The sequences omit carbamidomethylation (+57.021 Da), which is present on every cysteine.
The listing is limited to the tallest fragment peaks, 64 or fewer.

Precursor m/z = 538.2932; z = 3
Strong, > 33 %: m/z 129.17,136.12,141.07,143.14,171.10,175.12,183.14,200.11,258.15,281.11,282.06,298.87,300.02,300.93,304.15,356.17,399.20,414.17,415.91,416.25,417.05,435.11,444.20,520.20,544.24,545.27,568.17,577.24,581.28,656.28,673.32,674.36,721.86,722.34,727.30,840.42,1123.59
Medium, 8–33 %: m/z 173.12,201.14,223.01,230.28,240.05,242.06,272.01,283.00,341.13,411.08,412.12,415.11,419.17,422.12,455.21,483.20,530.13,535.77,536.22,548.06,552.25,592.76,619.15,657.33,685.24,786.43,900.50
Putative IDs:
* NLQLEQTLQELQR, 0.99
Modified residues: none | Backbone bonds with an ion: 7 of 12 | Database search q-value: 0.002 | Protein match: histidine kinase (Tery_3575, Q10YL5) | Measured neutral mass: 1611.858 Da
Fragment assignments: 175.12 (y1) | 200.11 (a2) | 356.17 (b3) | 414.17 (b7++) | 416.25 (y3) | 444.20 (y7++) | 545.27 (y4) | 656.28 (b11++ or y5-NH3) | 673.32 (y5) | 786.43 (y6)

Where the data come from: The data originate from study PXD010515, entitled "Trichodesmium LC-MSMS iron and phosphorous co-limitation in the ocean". Species: Trichodesmium erythraeum IMS101. Experimental condition: strain: IMS101. Proteins were cut into peptides with trypsin. The spectra were recorded on Orbitrap Fusion. Fragment m/z values are accurate only to about 0.5.